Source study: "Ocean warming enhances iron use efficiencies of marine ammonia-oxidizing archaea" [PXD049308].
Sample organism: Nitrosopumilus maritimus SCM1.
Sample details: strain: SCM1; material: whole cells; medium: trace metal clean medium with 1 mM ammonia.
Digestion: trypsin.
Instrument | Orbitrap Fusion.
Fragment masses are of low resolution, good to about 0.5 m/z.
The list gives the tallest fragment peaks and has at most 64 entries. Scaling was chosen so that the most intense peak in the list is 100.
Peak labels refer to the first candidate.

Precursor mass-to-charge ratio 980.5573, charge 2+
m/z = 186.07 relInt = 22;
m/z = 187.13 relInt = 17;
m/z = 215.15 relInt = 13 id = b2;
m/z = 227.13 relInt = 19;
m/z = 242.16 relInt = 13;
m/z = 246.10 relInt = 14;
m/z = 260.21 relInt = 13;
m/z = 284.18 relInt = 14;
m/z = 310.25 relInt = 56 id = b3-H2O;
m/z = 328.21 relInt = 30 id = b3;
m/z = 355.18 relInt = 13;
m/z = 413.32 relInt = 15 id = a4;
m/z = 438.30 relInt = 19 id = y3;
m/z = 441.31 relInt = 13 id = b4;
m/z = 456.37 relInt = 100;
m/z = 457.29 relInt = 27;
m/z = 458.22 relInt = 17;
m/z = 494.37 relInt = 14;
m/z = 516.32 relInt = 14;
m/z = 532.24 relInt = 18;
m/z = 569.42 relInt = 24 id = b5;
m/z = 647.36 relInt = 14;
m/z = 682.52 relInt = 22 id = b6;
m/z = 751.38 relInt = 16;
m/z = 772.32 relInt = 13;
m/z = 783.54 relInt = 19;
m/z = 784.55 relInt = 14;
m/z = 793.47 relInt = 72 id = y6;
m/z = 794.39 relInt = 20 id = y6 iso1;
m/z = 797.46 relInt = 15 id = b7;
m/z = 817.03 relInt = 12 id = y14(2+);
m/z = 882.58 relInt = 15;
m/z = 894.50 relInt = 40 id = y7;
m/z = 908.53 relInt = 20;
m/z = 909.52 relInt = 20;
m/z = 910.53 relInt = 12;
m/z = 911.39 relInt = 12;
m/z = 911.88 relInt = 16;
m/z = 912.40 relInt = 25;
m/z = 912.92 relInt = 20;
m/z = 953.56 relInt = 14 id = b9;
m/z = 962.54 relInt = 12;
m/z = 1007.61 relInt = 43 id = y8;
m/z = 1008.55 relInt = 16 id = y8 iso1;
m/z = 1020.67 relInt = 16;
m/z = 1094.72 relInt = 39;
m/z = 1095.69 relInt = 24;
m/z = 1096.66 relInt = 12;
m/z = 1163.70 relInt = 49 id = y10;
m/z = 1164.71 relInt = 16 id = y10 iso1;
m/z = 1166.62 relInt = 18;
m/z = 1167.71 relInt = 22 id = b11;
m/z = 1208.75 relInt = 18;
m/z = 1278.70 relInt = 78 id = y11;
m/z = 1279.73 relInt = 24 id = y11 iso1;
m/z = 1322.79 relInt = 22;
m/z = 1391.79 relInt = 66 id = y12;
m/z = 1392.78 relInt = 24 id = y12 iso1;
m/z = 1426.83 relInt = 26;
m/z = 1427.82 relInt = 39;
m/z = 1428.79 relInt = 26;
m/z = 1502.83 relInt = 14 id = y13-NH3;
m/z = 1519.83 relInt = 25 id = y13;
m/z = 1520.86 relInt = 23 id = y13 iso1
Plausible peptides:
1) ITLLQLDGVLTPEEYKK, 99%
Modifications: none; Theoretical neutral mass: 1959.0928 Da; Precursor mass error: +3.7 ppm; From protein: Exosome complex component Rrp41 (rrp41, A9A5C9); Location: 198-214; Precursor neutral mass: 1959.100 Da; Order taken from the database: I1-T2, G8-V9, P12-E14, Y15-K17